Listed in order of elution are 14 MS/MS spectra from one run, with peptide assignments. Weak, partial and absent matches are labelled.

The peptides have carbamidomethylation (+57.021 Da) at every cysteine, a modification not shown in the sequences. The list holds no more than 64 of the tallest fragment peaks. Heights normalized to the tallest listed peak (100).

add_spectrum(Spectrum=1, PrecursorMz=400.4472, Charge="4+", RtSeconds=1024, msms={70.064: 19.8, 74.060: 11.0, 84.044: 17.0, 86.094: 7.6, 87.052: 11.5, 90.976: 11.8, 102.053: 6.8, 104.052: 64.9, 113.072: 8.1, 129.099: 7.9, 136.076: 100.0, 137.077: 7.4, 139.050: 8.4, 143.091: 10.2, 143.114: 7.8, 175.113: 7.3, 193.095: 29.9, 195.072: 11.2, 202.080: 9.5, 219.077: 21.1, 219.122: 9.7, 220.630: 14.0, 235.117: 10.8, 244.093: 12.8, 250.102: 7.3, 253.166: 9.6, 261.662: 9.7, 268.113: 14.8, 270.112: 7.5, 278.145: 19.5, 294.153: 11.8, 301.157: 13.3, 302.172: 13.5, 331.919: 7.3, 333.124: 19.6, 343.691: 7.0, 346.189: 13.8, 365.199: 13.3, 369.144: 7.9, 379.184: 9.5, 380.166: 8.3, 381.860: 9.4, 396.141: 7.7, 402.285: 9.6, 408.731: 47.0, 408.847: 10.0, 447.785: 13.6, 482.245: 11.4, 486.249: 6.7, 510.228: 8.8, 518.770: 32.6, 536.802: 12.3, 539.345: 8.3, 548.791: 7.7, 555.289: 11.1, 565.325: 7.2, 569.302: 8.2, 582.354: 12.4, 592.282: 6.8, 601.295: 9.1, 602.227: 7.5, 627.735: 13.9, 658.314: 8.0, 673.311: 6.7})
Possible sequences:
#1 MSNETGYPHHK[Carbamyl]VR [65%]
Peak annotations: y_4 (582.354), y_6++ (408.731), y_8++ (518.770), y_8+++ (346.189), y_9++ (569.302), b_2 (219.077), b_3 (333.124), y_4-NH3 (565.325), b_6-H2O (602.227), immonium P (70.064), immonium T (74.060), immonium E-H2O (84.044), immonium M (104.052), immonium Y (136.076)

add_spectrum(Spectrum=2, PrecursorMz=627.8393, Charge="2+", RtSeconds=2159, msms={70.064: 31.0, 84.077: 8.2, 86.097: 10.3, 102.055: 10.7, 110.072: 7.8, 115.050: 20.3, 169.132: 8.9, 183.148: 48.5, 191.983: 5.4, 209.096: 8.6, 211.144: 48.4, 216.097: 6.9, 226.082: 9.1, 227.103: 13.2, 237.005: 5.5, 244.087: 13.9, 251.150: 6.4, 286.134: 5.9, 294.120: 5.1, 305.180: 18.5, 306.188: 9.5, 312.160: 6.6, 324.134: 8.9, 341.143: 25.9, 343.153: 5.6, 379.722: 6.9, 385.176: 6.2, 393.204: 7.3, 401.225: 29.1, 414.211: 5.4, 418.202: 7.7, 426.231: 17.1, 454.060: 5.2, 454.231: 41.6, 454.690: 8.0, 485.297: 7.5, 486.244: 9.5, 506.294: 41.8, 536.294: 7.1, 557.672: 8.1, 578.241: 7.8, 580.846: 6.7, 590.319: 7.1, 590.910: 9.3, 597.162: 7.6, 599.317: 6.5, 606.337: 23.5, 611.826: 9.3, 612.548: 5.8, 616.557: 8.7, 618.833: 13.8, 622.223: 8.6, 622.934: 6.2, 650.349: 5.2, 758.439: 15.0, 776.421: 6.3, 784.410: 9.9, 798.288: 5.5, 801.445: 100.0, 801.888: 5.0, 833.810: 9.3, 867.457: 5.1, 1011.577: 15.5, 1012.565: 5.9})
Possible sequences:
#1 GGEPIPVEK[Carbamyl]TGK [85%]
Peak annotations: y_3 (305.180), y_7 (801.445), y_7++ (401.225), y_9 (1011.577), y_9++ (506.294), y_11++ (599.317), b_2 (115.050), b_4 (341.143), b_5 (454.231), b_7 (650.349), y_7-NH3 (784.410), y_11-H2O++ (590.319), b_3-H2O (226.082), a_3 (216.097), a_5 (426.231), p-H2O++ (618.833), internal-PI-CO (183.148), internal-PI (211.144), internal-EP (227.103), immonium P (70.064), immonium L/I (86.097), immonium E (102.055)

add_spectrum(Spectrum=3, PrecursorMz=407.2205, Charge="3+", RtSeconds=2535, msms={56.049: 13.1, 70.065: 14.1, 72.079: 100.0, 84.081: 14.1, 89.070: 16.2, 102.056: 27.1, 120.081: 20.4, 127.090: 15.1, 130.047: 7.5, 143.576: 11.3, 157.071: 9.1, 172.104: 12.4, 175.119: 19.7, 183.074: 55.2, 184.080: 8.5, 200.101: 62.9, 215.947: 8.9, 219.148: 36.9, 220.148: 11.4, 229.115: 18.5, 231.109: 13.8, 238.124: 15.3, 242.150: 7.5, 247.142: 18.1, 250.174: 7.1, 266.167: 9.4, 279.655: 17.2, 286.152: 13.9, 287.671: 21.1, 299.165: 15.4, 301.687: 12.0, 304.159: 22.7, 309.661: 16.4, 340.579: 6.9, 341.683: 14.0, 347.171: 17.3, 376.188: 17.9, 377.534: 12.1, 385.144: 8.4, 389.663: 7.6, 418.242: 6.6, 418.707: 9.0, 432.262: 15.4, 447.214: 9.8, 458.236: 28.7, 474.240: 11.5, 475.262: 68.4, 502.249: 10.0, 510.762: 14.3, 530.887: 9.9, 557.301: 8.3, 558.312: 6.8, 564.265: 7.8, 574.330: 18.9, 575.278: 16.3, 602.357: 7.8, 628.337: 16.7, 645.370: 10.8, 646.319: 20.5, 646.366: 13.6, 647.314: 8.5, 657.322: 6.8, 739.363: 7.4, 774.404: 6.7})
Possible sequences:
#1 AQFVEAVK[Carbamyl]ER [90%]
Peak annotations: y_1 (175.119), y_2 (304.159), y_3 (475.262), y_4 (574.330), y_4++ (287.671), y_5 (645.370), y_6 (774.404), b_2 (200.101), b_3 (347.171), b_5 (575.278), b_6 (646.319), y_2-H2O (286.152), y_3-NH3 (458.236), y_4-NH3 (557.301), y_5-NH3 (628.337), b_2-NH3 (183.074), internal-FV-CO (219.148), internal-FV (247.142), internal-FVE (376.188), immonium V (72.079), immonium E (102.056), immonium F (120.081)

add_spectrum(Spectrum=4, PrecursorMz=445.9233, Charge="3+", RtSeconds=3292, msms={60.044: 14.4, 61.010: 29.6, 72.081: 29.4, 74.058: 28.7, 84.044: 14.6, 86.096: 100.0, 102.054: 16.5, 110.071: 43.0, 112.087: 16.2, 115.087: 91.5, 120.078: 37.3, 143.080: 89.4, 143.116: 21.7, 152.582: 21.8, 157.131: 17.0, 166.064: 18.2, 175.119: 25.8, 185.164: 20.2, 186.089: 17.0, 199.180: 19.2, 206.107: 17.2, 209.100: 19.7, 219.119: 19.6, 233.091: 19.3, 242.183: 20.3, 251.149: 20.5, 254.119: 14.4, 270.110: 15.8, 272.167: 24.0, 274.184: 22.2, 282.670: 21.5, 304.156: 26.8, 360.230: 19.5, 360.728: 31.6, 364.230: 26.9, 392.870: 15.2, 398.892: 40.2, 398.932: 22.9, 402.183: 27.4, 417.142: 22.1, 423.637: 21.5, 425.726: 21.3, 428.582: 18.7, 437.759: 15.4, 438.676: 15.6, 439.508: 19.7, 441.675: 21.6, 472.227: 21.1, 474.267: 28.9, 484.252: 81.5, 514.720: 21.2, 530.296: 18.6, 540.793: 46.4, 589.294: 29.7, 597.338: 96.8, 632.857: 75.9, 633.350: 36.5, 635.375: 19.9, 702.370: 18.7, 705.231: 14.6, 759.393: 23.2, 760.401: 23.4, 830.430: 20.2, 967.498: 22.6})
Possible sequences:
#1 AALIHAGLDGIER [90%]
Peak annotations: y_1 (175.119), y_2 (304.156), y_2++ (152.582), y_4 (474.267), y_5 (589.294), y_6 (702.370), y_7 (759.393), y_8 (830.430), y_9 (967.498), y_9++ (484.252), y_10++ (540.793), y_11++ (597.338), y_12++ (632.857), b_2 (143.080), a_2 (115.087), internal-IH (251.149), immonium E-H2O (84.044), immonium L/I (86.096), immonium E (102.054), immonium H (110.071), immonium R-NH3 (112.087)

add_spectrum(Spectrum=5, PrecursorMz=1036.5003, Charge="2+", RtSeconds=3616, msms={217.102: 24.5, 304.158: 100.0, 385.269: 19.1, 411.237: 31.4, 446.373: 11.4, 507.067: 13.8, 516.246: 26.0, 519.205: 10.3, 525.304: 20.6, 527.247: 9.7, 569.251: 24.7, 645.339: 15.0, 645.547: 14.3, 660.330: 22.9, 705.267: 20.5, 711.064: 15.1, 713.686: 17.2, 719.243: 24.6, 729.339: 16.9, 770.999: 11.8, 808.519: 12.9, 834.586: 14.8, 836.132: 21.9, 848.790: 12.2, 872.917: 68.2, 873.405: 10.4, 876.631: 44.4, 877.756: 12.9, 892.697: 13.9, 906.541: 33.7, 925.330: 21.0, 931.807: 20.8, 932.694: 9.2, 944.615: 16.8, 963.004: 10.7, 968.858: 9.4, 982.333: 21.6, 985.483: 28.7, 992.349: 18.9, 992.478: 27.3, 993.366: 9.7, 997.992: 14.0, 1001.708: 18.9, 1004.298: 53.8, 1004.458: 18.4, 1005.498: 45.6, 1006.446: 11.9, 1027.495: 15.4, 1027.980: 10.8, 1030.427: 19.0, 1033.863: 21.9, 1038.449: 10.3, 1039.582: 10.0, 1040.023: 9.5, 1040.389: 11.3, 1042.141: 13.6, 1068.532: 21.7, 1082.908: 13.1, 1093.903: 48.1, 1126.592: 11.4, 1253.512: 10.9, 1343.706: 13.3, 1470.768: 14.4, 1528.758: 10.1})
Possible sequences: unknown

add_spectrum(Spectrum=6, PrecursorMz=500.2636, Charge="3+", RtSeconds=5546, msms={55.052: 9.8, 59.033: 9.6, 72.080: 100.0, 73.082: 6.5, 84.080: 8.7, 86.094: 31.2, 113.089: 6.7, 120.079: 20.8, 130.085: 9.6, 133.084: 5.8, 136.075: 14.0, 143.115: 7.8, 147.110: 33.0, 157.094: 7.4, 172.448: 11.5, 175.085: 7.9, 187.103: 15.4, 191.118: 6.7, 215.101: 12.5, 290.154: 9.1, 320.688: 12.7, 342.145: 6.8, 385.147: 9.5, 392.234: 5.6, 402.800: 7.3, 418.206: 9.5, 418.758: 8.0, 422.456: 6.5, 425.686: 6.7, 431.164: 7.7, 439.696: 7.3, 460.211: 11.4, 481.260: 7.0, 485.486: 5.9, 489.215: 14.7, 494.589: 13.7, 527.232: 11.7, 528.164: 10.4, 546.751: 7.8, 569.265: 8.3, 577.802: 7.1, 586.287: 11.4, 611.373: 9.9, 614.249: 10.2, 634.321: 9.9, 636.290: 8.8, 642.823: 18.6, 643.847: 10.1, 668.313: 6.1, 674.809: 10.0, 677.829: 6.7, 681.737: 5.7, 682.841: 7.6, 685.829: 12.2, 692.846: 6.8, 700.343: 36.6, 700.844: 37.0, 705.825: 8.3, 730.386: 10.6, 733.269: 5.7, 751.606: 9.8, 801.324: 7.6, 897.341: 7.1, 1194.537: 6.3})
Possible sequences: no peptide assigned

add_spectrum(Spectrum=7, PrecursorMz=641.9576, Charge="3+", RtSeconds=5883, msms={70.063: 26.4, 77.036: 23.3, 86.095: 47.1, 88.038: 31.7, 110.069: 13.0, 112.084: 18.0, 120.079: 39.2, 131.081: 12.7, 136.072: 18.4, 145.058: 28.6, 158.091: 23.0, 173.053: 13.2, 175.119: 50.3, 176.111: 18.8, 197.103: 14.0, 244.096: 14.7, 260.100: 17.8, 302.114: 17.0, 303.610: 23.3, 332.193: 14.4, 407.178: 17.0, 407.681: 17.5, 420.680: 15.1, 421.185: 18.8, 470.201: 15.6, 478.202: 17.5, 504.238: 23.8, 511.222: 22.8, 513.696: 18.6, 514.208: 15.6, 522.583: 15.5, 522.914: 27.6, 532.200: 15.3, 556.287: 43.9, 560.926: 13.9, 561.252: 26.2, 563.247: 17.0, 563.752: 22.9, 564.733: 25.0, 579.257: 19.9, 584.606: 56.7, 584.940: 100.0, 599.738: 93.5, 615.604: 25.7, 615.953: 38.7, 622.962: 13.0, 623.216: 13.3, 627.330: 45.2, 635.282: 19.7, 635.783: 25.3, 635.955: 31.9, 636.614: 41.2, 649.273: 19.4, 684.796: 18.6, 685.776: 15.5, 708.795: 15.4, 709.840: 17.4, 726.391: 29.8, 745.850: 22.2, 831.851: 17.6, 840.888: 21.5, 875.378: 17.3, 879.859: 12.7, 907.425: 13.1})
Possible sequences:
#1 GDADFALIQNDVAYFAR with a calcium ion in place of two protons (+37.947 Da) (unlocalised) [40%]
Peak annotations: y_1 (175.119), y_4 (556.287), y_5 (627.330), y_6 (726.391), y_12++ (709.840), y_14++ (840.888), y_14+++ (560.926), y_15+++ (584.606), b_2 (173.053), b_3 (244.096), y_1-NH3 (158.091), a_2 (145.058), p-H2O+++ (635.955), immonium L/I (86.095), immonium D (88.038), immonium F (120.079), y_15+++ iso1 (584.940)

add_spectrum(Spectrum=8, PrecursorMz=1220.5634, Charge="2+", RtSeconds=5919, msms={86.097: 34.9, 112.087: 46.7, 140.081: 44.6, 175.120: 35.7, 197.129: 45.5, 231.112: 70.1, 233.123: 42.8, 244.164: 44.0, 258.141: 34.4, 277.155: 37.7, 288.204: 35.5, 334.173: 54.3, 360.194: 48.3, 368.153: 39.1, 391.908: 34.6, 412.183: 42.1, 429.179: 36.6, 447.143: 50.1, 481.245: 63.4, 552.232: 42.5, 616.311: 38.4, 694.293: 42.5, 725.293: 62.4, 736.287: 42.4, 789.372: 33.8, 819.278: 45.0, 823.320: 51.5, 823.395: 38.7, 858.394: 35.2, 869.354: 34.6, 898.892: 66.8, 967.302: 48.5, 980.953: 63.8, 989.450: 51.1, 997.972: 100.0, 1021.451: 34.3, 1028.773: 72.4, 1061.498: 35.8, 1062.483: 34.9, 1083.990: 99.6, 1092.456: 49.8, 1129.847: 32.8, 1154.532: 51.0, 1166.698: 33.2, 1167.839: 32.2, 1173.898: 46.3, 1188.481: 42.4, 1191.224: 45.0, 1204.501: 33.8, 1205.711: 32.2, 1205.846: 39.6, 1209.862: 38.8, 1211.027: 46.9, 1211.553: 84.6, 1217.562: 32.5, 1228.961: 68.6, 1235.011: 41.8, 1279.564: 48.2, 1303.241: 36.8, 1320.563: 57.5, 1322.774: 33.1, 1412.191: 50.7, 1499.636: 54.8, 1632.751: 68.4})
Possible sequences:
#1 YIGFYYPDPVYWQPNYEPK selected as M+1 [55%]
Peak annotations: y_2 (244.164), y_8 (1061.498), y_13 (1632.751), b_2 (277.155), b_3 (334.173), b_4 (481.245), y_7-NH3 (858.394), b_6-H2O (789.372), p-NH3++ (1211.553), immonium L/I (86.097)

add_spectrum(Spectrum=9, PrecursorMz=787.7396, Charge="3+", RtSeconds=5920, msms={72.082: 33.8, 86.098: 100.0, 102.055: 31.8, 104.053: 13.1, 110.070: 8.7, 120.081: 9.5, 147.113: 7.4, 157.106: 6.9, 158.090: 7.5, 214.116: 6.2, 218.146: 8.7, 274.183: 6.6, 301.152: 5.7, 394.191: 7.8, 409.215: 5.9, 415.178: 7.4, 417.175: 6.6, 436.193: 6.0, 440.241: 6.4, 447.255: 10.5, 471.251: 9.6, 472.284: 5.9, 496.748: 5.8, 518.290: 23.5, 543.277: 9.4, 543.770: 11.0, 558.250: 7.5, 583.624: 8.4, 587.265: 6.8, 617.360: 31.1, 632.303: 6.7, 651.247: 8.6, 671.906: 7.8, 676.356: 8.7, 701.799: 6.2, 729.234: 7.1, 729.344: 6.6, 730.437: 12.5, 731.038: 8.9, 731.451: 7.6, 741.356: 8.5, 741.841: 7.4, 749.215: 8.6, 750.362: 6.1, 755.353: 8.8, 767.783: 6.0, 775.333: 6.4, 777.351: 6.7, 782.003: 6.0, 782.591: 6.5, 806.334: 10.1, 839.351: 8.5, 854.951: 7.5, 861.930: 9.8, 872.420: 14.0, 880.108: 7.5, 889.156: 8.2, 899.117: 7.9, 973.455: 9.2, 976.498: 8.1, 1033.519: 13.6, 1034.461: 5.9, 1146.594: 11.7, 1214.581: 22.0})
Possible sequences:
#1 VGTTGALQEDIEIGDMIVATGAAK selected as M+1 [90%]
Peak annotations: y_1 (147.113), y_2 (218.146), y_5 (447.255), y_6 (518.290), y_7 (617.360), y_8 (730.437), y_10 (976.498), y_11 (1033.519), y_12 (1146.594), b_12 (1214.581), y_17-NH3++ (872.420), internal-EIGD (415.178), internal-IGDM (417.175), immonium V (72.082), immonium L/I (86.098), immonium E (102.055), immonium M (104.053)

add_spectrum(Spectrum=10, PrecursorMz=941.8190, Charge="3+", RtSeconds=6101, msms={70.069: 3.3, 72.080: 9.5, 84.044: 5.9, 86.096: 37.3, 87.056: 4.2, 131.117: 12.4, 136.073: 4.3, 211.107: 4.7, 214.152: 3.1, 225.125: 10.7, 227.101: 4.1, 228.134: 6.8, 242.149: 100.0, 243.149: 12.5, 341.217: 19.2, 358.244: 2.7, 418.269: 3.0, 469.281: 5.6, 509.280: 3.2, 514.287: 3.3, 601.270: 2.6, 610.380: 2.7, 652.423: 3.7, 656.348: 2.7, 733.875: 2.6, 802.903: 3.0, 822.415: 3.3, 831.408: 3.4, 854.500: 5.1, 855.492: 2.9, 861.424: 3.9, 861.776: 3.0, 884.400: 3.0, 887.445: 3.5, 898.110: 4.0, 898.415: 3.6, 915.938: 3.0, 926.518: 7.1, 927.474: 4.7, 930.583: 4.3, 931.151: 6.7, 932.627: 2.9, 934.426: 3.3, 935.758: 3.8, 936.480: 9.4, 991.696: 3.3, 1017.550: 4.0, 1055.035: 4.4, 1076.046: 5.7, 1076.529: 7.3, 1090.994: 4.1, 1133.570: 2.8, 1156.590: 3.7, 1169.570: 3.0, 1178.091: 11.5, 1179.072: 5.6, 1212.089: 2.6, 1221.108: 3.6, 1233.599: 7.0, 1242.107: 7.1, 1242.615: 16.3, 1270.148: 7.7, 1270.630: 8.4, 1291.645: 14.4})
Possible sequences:
#1 LQVQGFYDVLGHYK[Carbamyl]DYPPELSALK [35%]
Peak annotations: y_4 (418.269), y_8 (854.500), y_9 (1017.550), y_9++ (509.280), y_12++ (733.875), y_15++ (887.445), y_18++ (1076.046), y_20++ (1178.091), y_21++ (1242.107), y_22++ (1291.645), b_2 (242.149), b_3 (341.217), b_4 (469.281), y_14-NH3++ (822.415), y_20-NH3++ (1169.570), y_21-NH3++ (1233.599), b_2-NH3 (225.125), b_6-NH3 (656.348), b_8-NH3 (934.426), a_2 (214.152), internal-PE (227.101), internal-QV (228.134), immonium V (72.080), immonium E-H2O (84.044), immonium L/I (86.096), y_21++ iso1 (1242.615)

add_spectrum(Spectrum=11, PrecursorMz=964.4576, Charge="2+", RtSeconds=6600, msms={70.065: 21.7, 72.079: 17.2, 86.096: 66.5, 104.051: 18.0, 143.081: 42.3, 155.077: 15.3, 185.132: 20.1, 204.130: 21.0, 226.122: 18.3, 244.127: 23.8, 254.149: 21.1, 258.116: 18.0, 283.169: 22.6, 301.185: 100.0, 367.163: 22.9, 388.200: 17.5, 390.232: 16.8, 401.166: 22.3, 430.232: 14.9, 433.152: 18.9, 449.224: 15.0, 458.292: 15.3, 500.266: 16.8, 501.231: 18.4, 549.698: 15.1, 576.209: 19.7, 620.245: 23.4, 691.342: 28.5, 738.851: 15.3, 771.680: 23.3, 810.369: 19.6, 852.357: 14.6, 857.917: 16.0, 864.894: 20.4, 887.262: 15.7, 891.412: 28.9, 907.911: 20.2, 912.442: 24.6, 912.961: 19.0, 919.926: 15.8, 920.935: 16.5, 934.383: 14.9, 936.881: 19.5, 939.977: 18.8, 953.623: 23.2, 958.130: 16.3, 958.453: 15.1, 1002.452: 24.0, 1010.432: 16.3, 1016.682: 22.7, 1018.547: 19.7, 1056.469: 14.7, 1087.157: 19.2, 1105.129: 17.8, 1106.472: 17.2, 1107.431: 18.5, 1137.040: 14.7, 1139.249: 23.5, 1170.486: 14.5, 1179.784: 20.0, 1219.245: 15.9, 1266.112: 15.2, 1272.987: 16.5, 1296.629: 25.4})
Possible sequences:
#1 [Carbamyl]-VTEQMYDTLINFEPGK [90%]
Peak annotations: y_3 (301.185), y_4 (430.232), y_6 (691.342), y_9 (1018.547), y_11 (1296.629), b_1 (143.081), b_2 (244.127), b_4 (501.231), b_2-H2O (226.122), b_9-H2O (1106.472), immonium P (70.065), immonium V (72.079), immonium L/I (86.096), immonium M (104.051)

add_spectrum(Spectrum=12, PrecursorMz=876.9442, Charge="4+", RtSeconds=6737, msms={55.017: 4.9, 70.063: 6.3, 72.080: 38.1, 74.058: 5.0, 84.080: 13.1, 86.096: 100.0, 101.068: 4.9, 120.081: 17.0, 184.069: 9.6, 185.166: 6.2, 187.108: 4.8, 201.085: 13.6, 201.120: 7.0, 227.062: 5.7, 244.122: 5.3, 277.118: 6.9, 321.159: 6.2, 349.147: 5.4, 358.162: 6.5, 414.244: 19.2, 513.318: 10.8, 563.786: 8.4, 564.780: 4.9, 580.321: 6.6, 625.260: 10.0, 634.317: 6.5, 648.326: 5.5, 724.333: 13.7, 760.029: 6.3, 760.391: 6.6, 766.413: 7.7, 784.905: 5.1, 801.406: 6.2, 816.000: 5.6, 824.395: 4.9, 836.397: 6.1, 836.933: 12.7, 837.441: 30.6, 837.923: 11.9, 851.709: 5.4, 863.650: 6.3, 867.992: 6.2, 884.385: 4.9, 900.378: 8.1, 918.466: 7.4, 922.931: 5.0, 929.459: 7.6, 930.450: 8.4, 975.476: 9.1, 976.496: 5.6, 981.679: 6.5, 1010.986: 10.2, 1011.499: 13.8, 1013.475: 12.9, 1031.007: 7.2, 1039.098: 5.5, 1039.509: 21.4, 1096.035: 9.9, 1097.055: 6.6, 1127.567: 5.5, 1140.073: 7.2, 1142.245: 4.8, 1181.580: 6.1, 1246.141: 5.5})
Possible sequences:
#1 AEVQDIDEIIVSLGANYAAEQDQTTAIEALRR selected as M+2 [85%]
Peak annotations: y_14++ (801.406), y_15++ (836.933), y_16++ (918.466), y_17++ (975.476), y_18++ (1010.986), y_19++ (1039.509), y_20++ (1096.035), y_21+++ (760.029), b_2 (201.085), b_8 (900.378), b_9 (1013.475), y_19-NH3++ (1031.007), internal-ANY (349.147), immonium V (72.080), immonium L/I (86.096), immonium Q (101.068), y_15++ iso1 (837.441)

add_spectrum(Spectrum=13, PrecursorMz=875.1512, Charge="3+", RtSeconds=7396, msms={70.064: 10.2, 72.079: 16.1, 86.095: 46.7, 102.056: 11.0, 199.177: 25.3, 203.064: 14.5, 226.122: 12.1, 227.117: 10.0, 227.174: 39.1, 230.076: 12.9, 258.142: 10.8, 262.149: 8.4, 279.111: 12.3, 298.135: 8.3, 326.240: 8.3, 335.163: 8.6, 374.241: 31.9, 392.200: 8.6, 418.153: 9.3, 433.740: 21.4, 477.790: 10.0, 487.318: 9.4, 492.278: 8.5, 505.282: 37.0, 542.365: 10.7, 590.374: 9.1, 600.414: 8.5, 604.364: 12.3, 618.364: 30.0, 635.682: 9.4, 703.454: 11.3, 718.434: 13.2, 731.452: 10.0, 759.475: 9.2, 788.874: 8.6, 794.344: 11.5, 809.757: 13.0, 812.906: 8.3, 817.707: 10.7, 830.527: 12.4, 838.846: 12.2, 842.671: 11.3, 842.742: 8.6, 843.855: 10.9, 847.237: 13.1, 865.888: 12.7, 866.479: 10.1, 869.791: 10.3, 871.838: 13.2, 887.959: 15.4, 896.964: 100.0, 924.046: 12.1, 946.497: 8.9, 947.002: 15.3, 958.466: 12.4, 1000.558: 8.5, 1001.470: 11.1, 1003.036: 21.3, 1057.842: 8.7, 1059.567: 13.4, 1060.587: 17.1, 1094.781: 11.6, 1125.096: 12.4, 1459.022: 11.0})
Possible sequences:
#1 LLFMILVPAEGGEDHLQILSALSR selected as M+1 [90%]
Peak annotations: y_2 (262.149), y_7 (759.475), y_15++ (812.906), y_17++ (896.964), y_18++ (946.497), y_19++ (1003.036), y_20++ (1059.567), y_21++ (1125.096), b_2 (227.174), b_3 (374.241), b_4 (505.282), b_5 (618.364), b_6 (731.452), b_7 (830.527), y_17-H2O++ (887.959), a_2 (199.177), a_5 (590.374), a_6 (703.454), internal-ILV (326.240), internal-LFM (392.200), immonium P (70.064), immonium V (72.079), immonium L/I (86.095), immonium E (102.056), y_18++ iso1 (947.002)

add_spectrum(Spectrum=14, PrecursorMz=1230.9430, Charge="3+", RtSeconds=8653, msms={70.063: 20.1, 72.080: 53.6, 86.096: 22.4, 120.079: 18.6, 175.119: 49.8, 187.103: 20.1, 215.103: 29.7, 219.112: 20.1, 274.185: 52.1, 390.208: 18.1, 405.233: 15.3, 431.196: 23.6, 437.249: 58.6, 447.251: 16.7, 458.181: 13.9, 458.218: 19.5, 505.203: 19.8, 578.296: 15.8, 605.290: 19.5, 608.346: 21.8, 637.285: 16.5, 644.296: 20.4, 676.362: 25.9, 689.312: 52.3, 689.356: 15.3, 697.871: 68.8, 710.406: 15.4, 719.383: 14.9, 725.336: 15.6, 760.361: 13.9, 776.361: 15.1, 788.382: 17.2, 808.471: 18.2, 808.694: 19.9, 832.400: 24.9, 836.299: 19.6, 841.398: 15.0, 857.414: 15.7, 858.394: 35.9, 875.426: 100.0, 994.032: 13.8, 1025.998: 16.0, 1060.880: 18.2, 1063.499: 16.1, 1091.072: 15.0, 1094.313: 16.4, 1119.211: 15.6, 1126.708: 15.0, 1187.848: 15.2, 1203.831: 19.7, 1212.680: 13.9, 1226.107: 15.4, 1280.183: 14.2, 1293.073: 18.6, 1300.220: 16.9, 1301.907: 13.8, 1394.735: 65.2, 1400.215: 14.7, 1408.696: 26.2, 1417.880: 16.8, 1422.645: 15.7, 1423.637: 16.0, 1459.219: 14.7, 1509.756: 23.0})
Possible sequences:
#1 AVTDAFGNVPSEFLDVGFALMDPVENFVTK[Carbamyl]YVR [40%]
Peak annotations: y_1 (175.119), y_2 (274.185), y_3 (437.249), y_4 (608.346), y_6 (808.471), y_11 (1394.735), y_11++ (697.871), y_12 (1509.756), y_24++ (1408.696), b_5 (458.218), b_6 (605.290), b_8 (776.361), b_9 (875.426), y_11-NH3++ (689.356), y_24-NH3++ (1400.215), b_7-H2O (644.296), b_9-H2O (857.414), b_9-NH3 (858.394), internal-DV (215.103), internal-AF (219.112), internal-ALMD (431.196), internal-PSEFLD (689.312), immonium P (70.063), immonium V (72.080), immonium L/I (86.096), immonium F (120.079)

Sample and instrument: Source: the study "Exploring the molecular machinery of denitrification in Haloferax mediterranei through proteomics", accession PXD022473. Sample source (organism): Haloferax mediterranei ATCC 33500. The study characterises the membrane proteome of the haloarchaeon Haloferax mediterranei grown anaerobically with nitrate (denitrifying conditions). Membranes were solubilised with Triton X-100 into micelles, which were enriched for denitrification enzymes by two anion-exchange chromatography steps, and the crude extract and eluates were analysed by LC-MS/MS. Conditions of this sample: strain: R-4 (ATCC 33500); material: membrane fraction (detergent micelles); genotype: wild type; treatment: anaerobic with 50 mM nitrate (denitrifying); time: 6 days anaerobic incubation; medium: 20% salt water with 0.5% yeast extract; extract: Triton X-100 solubilised membrane proteins; method: reversed-phase peptide LC, positive ESI QTOF, Auto MS/MS. The peptides result from digestion with trypsin. Fragmentation method: CID.